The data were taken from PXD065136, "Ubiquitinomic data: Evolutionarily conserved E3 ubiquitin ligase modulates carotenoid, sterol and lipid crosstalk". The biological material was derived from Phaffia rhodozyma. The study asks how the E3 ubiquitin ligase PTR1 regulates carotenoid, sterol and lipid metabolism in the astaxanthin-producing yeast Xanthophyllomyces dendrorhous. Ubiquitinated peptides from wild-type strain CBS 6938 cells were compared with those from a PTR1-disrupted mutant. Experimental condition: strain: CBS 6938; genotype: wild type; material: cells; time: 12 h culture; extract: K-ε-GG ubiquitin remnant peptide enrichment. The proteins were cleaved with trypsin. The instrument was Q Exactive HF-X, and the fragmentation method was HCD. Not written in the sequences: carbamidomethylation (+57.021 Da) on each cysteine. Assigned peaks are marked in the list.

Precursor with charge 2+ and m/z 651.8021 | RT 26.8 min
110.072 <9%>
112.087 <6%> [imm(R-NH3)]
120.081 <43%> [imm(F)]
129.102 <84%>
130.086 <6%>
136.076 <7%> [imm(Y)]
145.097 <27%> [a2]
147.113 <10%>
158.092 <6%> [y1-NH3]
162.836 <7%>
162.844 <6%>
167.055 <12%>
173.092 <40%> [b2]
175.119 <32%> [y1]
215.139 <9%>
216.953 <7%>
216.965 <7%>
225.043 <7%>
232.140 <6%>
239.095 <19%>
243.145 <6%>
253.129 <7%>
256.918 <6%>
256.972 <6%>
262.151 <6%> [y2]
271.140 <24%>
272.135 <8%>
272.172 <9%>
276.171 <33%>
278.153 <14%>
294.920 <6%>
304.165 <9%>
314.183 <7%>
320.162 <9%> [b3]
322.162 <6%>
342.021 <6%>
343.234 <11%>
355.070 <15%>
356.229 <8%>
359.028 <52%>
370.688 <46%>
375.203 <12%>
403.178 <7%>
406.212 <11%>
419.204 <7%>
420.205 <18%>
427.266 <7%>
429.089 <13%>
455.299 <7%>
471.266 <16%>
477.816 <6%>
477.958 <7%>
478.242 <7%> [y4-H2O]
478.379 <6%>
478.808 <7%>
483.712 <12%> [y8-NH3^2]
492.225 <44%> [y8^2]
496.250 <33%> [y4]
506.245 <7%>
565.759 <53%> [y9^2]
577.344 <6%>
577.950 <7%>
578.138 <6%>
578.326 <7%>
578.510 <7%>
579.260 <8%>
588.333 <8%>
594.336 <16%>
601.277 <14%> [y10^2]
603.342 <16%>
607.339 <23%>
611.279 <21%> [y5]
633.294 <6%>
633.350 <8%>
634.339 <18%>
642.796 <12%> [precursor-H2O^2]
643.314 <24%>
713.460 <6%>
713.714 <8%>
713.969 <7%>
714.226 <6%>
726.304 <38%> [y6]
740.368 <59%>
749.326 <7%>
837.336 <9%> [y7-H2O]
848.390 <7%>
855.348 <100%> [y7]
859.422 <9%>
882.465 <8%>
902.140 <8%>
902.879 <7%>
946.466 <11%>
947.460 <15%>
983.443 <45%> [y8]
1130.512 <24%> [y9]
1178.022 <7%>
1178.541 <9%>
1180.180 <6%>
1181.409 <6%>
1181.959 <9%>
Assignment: TAFKEDDAYSR
Conf.: almost certain, 99%
Modified residues: none
Theoretical neutral mass: 1301.5888 Da
Protein match: AP-1 complex subunit gamma (A0A0F7SW99)
Order not fixed by the main ion series: A8-Y9